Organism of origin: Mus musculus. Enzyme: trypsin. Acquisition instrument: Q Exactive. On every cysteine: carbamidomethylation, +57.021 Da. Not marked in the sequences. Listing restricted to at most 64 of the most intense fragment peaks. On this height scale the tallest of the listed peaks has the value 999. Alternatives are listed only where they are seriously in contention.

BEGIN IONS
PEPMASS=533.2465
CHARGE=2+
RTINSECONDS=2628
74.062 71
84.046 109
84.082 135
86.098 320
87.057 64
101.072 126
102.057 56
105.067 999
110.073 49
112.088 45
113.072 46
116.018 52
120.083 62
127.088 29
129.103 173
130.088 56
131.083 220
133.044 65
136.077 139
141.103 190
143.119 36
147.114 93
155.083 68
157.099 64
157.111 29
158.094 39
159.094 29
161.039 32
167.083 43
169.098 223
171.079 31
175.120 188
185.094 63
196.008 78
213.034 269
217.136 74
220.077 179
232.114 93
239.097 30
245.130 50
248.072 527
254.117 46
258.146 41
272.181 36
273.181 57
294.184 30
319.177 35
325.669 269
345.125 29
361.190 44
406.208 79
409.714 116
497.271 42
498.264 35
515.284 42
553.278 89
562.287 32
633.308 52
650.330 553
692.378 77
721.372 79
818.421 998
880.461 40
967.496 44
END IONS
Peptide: SCPAPFSGSR
P(correct): 99%
PTMs: only the fixed ones
Elemental formula: C44H68N14O15S
Monoisotopic mass: 1064.4709 Da
Share of listed intensity explained: 50%
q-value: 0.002
Organism: Mus musculus
Measured neutral mass: 1064.478 Da
Order not shown by the fragments: S1-C2, G8-S9
Peak labels:
| m/z | ion |
|---|---|
| 112.088 | immonium R-17 |
| 120.083 | immonium F |
| 133.044 | immonium C(cam) |
| 141.103 | int(PA-28) |
| 157.111 | y1-18 |
| 158.094 | y1-17 |
| 169.098 | int(PA) |
| 175.120 | y1 |
| 217.136 | int(PF-28) |
| 220.077 | a2 |
| 245.130 | int(PF) |
| 248.072 | b2 |
| 319.177 | y3 |
| 325.669 | y6^2+ |
| 345.125 | b3 |
| 361.190 | y7^2+ |
| 406.208 | y4 |
| 409.714 | y8^2+ |
| 553.278 | y5 |
| 633.308 | y6-17 |
| 650.330 | y6 |
| 721.372 | y7 |
| 818.421 | y8 |